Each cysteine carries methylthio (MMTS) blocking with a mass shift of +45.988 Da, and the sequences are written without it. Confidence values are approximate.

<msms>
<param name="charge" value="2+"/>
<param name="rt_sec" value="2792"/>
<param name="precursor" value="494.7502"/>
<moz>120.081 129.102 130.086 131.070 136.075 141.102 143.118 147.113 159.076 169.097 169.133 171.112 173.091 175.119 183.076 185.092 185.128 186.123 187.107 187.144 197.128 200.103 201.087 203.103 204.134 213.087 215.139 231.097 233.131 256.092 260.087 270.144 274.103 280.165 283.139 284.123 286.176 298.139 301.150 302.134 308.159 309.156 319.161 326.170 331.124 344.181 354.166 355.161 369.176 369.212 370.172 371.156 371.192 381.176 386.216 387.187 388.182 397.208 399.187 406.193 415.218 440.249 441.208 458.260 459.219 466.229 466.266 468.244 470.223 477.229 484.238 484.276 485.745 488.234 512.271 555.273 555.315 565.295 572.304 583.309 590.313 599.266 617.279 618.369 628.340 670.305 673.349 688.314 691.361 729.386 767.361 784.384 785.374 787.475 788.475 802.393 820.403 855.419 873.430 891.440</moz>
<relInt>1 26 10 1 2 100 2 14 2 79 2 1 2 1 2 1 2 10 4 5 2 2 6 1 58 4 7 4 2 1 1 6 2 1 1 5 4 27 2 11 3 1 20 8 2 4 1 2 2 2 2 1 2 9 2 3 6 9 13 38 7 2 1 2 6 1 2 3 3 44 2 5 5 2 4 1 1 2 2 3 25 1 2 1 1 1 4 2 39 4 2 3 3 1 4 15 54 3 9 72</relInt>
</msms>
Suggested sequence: PAETLASDGK (very high)
Modified residues: none; Error: -1.5 ppm; Matched intensity: 90%; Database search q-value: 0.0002; Observed mass: 987.486 Da; Peptide ends: one end was not made by the enzyme
Peaks accounted for: y1 at 147.113 | y2 at 204.134 | y3 at 319.161 | y4 at 406.193 | y5 at 477.229 | y6 at 590.313 | y7 at 691.361 | y8 at 820.403 | y9 at 891.440 | b2 at 169.097 | b3 at 298.139 | b4 at 399.187 | b5 at 512.271 | b6 at 583.309 | b8 at 785.374 | y1-H2O at 129.102 | y1-NH3 at 130.086 | y2-H2O at 186.123 | y2-NH3 at 187.107 | y3-H2O at 301.150 | y3-NH3 at 302.134 | y4-H2O at 388.182 | y5-H2O at 459.219 | y6-H2O at 572.304 | y7-H2O at 673.349 | y8-H2O at 802.393 | y9-H2O at 873.430 | b4-H2O at 381.176 | b6-H2O at 565.295 | b8-H2O at 767.361 | a2 at 141.102 | a3 at 270.144 | a4 at 371.192 | a5 at 484.276 | a6 at 555.315 | parent-H2O++ at 485.745 | AS internal at 159.076 | AE-CO internal at 173.091 | AE-H2O internal at 183.076 | LA internal at 185.128 | TL-CO internal at 187.144 | TL-H2O internal at 197.128 | AE internal at 201.087 | ET-CO internal at 203.103 | ET-H2O internal at 213.087 | TL internal at 215.139 | ET internal at 231.097 | ASD-H2O internal at 256.092 | SDG internal at 260.087 | ASD internal at 274.103 | TLA internal at 286.176 | ETL-H2O internal at 326.170 | ASDG internal at 331.124 | ETL internal at 344.181 | LASD internal at 387.187 | AETL internal at 415.218

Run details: Sample origin: Marchantia polymorpha. The peptides result from digestion with trypsin. Acquisition: HCD on Orbitrap Exploris 480.